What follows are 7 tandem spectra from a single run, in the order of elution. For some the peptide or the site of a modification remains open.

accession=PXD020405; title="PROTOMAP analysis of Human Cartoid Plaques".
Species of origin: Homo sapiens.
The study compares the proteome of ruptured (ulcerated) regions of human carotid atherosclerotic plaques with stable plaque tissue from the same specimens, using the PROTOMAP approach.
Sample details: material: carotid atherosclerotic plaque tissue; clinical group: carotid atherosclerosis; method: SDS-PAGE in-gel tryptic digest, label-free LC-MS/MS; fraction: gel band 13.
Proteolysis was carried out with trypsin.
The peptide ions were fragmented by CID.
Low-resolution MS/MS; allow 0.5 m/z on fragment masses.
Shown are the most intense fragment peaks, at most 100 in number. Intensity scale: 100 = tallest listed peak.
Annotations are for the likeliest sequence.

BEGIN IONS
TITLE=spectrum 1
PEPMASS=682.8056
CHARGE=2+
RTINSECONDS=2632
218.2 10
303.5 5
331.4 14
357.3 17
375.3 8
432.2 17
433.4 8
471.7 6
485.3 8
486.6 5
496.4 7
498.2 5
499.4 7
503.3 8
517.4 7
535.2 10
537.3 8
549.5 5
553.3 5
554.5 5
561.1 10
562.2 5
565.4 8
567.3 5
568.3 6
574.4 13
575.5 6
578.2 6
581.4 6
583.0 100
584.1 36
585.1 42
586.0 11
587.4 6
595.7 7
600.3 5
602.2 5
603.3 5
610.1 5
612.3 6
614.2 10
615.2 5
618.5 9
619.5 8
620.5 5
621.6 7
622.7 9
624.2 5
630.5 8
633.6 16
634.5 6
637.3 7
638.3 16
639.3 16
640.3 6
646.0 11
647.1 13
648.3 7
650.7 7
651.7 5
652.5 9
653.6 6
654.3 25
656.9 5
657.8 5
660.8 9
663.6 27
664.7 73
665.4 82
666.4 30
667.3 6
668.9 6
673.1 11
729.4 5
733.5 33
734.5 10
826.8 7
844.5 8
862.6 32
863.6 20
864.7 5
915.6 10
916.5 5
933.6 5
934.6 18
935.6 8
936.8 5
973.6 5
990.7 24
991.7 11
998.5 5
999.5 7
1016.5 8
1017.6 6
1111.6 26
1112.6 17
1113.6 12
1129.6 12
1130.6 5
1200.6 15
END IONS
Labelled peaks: 218.2 y2, 331.4 y3, 618.5 y6, 733.5 y7, 862.6 y8, 990.7 y9, 583.0 y10²⁺, 375.3 b3, 503.3 b4, 933.6 b8, 973.6 y9-NH3, 357.3 b3-H2O, 485.3 b4-H2O, 614.2 b5-H2O, 729.4 b6-H2O, 915.6 b8-H2O, 1016.5 b9-H2O, 1129.6 b10-H2O, 1200.6 b11-H2O, 734.5 y7+i, 863.6 y8+i, 991.7 y9+i
Potential peptides:
1. EAC(pam)QEDDATIAK - 0.75
Observed mass: 1363.597 Da

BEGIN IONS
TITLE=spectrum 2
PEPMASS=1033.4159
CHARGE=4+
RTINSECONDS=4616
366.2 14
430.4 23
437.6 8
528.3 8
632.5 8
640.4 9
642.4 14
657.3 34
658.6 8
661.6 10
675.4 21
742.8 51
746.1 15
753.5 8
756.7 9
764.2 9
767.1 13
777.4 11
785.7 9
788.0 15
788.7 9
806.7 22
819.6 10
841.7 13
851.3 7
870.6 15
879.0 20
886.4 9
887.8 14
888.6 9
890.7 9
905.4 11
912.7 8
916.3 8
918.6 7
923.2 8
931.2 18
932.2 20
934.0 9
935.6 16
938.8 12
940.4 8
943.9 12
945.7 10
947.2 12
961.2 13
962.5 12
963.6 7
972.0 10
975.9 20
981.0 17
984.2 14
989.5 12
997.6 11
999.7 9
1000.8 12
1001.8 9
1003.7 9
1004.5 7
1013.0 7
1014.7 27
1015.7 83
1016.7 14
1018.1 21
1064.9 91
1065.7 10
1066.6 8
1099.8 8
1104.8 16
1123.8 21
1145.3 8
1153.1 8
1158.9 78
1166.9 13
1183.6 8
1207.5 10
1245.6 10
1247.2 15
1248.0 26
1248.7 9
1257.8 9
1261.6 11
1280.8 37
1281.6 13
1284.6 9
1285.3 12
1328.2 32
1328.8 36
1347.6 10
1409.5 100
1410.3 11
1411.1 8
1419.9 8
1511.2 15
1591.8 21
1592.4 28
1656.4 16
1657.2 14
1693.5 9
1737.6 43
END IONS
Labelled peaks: 675.4 y5, 886.4 y14²⁺, 972.0 y16²⁺, 1347.6 y22²⁺, 1591.8 y26²⁺, 1328.2 y32³⁺, 1280.8 b31³⁺, 657.3 y5-H2O
Potential peptides:
1. FC(cam)RPRDDFFGHYAC(cam)DQNGNKTC(cam)MEGWM(ox)GPEC(cam)NR isolated at M+2 - 0.25
Observed mass: 4129.634 Da (M+2 peak)

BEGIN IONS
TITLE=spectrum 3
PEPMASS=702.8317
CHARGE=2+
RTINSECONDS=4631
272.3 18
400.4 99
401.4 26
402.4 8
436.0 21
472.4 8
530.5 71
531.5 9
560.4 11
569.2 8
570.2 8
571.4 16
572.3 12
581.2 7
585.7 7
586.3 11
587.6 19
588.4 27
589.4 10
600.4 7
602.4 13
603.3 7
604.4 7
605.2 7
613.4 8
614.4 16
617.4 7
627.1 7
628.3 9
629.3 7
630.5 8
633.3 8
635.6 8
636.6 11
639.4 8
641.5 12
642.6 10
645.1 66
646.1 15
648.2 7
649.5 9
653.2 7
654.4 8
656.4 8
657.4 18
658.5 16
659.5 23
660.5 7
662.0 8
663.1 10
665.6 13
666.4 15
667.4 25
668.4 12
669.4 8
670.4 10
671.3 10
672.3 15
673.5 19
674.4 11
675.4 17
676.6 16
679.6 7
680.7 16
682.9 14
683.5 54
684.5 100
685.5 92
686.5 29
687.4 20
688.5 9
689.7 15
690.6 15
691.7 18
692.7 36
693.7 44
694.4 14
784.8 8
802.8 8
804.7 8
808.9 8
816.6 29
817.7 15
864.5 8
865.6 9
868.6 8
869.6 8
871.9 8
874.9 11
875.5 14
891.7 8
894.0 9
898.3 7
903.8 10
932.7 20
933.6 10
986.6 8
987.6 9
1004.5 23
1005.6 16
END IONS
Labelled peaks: 875.5 y8, 645.1 y12²⁺, 472.4 b4, 600.4 b6, 693.7 precursor-H2O²⁺
Potential peptides:
1. DDLQGAQSEIEAK isolated at M+1 - 0.35
2. DDLQ(deam)GAQSEIEAK - 0.25
3. DNDGWLTSDPRK isolated at M+1 - 0.15
Observed mass: 1403.649 Da (M+1 peak)

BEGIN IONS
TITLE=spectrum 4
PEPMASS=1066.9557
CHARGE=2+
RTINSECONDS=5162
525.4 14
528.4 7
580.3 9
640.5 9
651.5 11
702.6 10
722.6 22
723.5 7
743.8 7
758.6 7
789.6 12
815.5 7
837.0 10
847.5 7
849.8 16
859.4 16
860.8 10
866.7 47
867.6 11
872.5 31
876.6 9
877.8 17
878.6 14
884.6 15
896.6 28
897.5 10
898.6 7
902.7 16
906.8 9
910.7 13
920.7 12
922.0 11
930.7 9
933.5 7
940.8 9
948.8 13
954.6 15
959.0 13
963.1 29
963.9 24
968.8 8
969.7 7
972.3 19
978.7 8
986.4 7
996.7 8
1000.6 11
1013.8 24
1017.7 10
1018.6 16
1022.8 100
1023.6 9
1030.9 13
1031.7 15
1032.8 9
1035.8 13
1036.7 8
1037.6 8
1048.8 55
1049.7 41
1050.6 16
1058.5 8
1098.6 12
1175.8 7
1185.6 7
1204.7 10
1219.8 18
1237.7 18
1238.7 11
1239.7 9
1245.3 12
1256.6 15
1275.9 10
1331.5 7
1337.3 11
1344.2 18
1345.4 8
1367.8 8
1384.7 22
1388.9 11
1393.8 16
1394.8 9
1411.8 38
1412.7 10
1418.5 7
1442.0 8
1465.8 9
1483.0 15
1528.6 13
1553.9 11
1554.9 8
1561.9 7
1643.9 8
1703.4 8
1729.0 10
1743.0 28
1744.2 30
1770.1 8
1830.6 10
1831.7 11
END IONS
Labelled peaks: 877.8 y9, 948.8 y10, 1035.8 y11, 1237.7 y13, 1411.8 y14, 1483.0 y15, 1553.9 y16, 580.3 b6, 651.5 b7, 722.6 b8, 896.6 b9, 1098.6 b11, 1185.6 b12, 1256.6 b13, 1384.7 b14, 1643.9 b17, 1743.0 b18, 930.7 y10-H2O, 1017.7 y11-H2O, 1393.8 y14-H2O, 1465.8 y15-NH3, 1367.8 b14-NH3, 723.5 b8+i, 897.5 b9+i, 1036.7 y11+i, 1394.8 y14-H2O+i, 1412.7 y14+i, 1554.9 y16+i, 1744.2 b18+i
Potential peptides:
1. GGSYSQAAC(pam)SDSAQGSDVSLTA - 0.90
Explained intensity: 29%; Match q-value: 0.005; Protein match: HLA class I histocompatibility antigen, B alpha chain (HLA-B, P01889); Observed mass: 2131.897 Da

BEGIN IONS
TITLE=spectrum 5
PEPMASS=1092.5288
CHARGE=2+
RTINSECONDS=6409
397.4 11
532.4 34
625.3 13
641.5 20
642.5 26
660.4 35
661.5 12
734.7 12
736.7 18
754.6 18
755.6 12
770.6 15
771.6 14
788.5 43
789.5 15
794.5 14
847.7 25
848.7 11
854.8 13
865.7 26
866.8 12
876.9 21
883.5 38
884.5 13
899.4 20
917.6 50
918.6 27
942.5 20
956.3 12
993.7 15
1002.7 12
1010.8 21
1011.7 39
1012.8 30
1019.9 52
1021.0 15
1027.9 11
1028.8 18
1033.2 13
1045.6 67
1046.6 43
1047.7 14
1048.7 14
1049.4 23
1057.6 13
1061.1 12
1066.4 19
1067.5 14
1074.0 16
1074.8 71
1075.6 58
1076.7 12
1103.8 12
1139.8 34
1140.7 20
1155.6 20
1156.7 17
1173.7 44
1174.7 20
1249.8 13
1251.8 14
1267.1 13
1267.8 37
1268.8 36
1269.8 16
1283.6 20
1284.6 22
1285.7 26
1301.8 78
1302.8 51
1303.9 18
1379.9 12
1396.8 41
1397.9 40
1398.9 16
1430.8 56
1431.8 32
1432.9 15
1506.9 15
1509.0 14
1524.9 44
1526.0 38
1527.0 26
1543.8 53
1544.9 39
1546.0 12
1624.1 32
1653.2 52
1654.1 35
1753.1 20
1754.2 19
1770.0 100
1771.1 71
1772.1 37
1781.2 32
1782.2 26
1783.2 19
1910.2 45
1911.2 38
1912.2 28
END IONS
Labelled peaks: 532.4 y4, 660.4 y5, 788.5 y6, 917.6 y7, 1045.6 y8, 1173.7 y9, 1301.8 y10, 1430.8 y11, 1543.8 y12, 1770.0 y14, 641.5 b6, 754.6 b7, 883.5 b8, 1011.7 b9, 1139.8 b10, 1267.8 b11, 1396.8 b12, 1524.9 b13, 1781.2 b15, 1910.2 b16, 642.5 y5-H2O, 770.6 y6-H2O, 397.4 b4-H2O, 993.7 b9-H2O, 1249.8 b11-H2O, 1379.9 b12-NH3, 1506.9 b13-H2O, 1753.1 a15, 661.5 y5+i, 789.5 y6+i, 884.5 b8+i, 918.6 y7+i, 1012.8 b9+i, 1046.6 y8+i, 1140.7 b10+i, 1174.7 y9+i, 1268.8 b11+i, 1302.8 y10+i, 1397.9 b12+i, 1431.8 y11+i, 1526.0 b13+i, 1544.9 y12+i, 1771.1 y14+i, 1782.2 b15+i, 1911.2 b16+i
Potential peptides:
1. TLSLPELEQQQEQQQEQQ - 0.99
Explained intensity: 58%; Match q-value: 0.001; Protein match: Apolipoprotein A-IV (APOA4, P06727); Observed mass: 2183.043 Da

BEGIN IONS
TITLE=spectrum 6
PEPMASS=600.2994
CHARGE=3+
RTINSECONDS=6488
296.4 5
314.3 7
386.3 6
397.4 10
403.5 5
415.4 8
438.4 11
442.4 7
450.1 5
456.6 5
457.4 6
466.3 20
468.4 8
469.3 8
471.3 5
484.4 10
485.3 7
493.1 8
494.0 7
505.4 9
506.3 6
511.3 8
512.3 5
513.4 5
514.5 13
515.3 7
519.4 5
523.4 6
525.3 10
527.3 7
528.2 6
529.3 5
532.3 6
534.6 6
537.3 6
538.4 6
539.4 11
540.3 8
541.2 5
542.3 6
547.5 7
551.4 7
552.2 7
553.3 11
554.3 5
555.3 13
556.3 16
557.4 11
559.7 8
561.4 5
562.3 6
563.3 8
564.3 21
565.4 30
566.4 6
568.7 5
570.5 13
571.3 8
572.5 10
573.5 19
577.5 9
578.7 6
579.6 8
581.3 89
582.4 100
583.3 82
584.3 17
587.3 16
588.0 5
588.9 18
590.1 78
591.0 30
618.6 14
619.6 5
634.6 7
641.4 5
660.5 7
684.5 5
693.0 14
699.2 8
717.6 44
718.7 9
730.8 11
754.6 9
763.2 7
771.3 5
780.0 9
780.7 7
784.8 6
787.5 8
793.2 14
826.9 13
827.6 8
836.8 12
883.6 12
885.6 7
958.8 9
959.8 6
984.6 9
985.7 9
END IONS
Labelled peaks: 532.3 y4, 415.4 b4, 641.4 b6, 883.6 b8, 570.5 b10²⁺, 826.9 b14²⁺
Potential peptides:
1. TLSLPELEQQQEQQQ - 0.75
Observed mass: 1797.876 Da

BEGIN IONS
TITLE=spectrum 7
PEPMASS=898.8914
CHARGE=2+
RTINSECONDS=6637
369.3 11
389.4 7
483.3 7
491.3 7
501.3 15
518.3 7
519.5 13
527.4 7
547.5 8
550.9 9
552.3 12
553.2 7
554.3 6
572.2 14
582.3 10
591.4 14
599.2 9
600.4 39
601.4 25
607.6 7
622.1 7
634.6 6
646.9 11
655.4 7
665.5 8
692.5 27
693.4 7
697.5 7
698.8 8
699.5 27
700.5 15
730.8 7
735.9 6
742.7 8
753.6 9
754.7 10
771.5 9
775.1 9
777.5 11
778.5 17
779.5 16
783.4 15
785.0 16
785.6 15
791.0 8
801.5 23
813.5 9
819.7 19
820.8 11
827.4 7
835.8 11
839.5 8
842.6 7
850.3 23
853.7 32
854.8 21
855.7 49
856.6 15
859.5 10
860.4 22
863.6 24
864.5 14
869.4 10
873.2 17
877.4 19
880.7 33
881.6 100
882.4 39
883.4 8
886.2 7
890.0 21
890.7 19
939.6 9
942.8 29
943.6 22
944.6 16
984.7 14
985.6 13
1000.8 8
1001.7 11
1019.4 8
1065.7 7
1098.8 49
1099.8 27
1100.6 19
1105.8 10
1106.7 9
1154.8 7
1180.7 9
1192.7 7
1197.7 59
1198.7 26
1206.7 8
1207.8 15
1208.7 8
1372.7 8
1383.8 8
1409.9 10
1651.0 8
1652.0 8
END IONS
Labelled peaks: 389.4 y3, 692.5 y6, 855.7 y7, 984.7 y8, 1098.8 y9, 1197.7 y10, 501.3 b4, 600.4 b5, 699.5 b6, 813.5 b7, 1192.7 b10, 1180.7 y10-NH3, 369.3 b3-H2O, 483.3 b4-H2O, 890.0 precursor-H2O²⁺, 693.4 y6+i, 700.5 b6+i, 856.6 y7+i, 1099.8 y9+i, 1198.7 y10+i
Potential peptides:
1. (fo)-DNENVVNEYSSELEK - 0.85
Explained intensity: 29%; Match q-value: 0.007; Protein match: Fibrinogen beta chain (FGB, P02675); Observed mass: 1795.768 Da